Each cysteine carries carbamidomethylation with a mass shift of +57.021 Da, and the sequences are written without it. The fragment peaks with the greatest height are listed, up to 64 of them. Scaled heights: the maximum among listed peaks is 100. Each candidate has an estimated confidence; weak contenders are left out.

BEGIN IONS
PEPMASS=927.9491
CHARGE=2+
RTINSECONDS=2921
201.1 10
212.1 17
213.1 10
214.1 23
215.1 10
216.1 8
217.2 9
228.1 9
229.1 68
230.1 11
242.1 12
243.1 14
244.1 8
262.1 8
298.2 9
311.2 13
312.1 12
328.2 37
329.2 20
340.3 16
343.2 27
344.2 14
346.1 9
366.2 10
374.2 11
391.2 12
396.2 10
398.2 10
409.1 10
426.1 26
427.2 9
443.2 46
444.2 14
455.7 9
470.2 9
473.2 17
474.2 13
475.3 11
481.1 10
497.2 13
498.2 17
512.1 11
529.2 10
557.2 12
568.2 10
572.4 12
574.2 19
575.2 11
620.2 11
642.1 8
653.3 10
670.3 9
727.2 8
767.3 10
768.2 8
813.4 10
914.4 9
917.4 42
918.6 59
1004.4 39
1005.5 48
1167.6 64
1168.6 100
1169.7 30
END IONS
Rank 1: QISQGAGADLFFSAAEDK
Estimated confidence: 90%
Modifications: none
Elemental formula: C81H123N21O29
Theoretical neutral mass: 1853.8796 Da
Bonds covered: 7 of 17
Precursor neutral mass: 1853.884 Da
Residues whose order the peaks leave open: Q1-I2, S3-G7, A8-L10, S13-A15, D17-K18
Explained peaks: a2 at 214.1; b2 at 242.1; y2 at 262.1; b3-H2O at 311.2; y3-NH3 at 374.2; y3 at 391.2; b5-NH3 at 497.2; a6 at 557.2; b6-NH3 at 568.2; y6 at 620.2; b7 at 642.1; y7 at 767.3; y8 at 914.4; prec-H2O²⁺ at 918.6

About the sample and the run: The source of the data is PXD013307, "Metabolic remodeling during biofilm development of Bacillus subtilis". Taxon: Bacillus subtilis subsp. subtilis NCIB 3610 = ATCC 6051 = DSM 10. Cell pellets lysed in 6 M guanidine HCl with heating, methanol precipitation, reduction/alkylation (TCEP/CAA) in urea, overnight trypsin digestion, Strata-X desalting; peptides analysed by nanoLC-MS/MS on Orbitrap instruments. Recorded for this sample: strain: NCIB 3610; material: pellicle biofilm cells; time: 32 h. Protease: trypsin. Which fragmentation method? HCD. The fragment scans are low resolution (about ±0.5 m/z).